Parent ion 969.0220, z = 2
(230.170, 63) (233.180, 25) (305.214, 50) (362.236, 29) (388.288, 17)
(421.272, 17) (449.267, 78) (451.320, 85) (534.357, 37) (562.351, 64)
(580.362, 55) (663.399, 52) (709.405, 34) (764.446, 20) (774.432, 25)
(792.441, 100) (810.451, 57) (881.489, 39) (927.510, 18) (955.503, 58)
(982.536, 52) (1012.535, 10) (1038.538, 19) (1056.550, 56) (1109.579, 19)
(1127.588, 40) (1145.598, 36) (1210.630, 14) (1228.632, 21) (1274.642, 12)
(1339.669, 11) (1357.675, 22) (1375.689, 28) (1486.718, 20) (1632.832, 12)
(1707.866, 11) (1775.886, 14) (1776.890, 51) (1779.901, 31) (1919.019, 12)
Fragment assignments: y1 451.320 | y2 580.362 | y3 709.405 | y4 810.451 | y5 881.489 | y6 982.536 | y7 1145.598 | y8 1274.642 | y9 1375.689 | b1 362.236 | b2 449.267 | b3 562.351 | b4 663.399 | b5 792.441 | b6 955.503 | b7 1056.550 | b8 1127.588 | b9 1228.632 | b10 1357.675 | b11 1486.718 | b5-18 774.432 | b7-18 1038.538 | b8-18 1109.579 | b9-18 1210.630 | b10-18 1339.669 | a2 421.272 | a3 534.357 | a5 764.446 | a6 927.510 | intact tag 305.214
Possible sequences:
  (tmtpro)-GSITEYTATEEK(tmtpro): 99%
Molecular formula: C72[13C]14H139N15[15N]4O30 | Theoretical neutral mass: 1936.0286 Da | Matched intensity: 83% | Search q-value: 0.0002 | Protein match: BCL2/adenovirus E1B 19 kDa protein-interacting protein 2 (Bnip2, O54940) | Organism: Mus musculus | Neutral mass: 1936.029 Da | Order not fixed by the main ion series: none

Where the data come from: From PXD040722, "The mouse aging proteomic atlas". Source organism: Mus musculus. Proteomic atlas of aging across eight mouse tissues (aorta, brain, heart, kidney, liver, lung, gastrocnemius muscle, abdominal skin) from male mice aged 6, 15, 24 and 30 months, with 4 biological replicates per age. Whole-tissue lysates and, for five tissues, a low-soluble protein-enriched fraction were analysed with TMT16plex labelling, so each multiplexed run combines all ages. Conditions of this sample: strain: C57BL/6J; genotype: wild type; mixed in run: ages 6, 15, 24 and 30 months. For digestion, trypsin was used. Run on Orbitrap Fusion Lumos.